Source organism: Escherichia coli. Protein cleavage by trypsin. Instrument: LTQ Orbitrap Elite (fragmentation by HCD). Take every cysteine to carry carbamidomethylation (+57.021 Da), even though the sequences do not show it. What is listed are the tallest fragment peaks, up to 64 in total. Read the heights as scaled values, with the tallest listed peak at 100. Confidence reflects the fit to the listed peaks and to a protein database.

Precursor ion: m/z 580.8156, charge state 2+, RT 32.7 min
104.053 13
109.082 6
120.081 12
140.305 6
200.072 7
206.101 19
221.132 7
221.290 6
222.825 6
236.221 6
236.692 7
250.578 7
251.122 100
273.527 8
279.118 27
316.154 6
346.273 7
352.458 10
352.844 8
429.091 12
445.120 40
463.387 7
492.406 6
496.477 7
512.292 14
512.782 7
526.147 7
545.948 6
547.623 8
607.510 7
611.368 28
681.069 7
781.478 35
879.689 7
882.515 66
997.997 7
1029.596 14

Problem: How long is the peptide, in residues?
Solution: 11 amino acid residues.

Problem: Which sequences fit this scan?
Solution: MFTGIVQGTAK[+8.0142], 99%

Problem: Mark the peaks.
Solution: 512.29 [y5]; 611.37 [y6]; 781.48 [y8]; 882.52 [y9]; 1029.60 [y10]; 279.12 [b2]; 251.12 [a2]; 104.05 [imm M]; 120.08 [imm F]

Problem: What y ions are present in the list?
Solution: y5, y6, y8, y9 and y10.

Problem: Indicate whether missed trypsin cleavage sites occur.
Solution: No missed cleavages.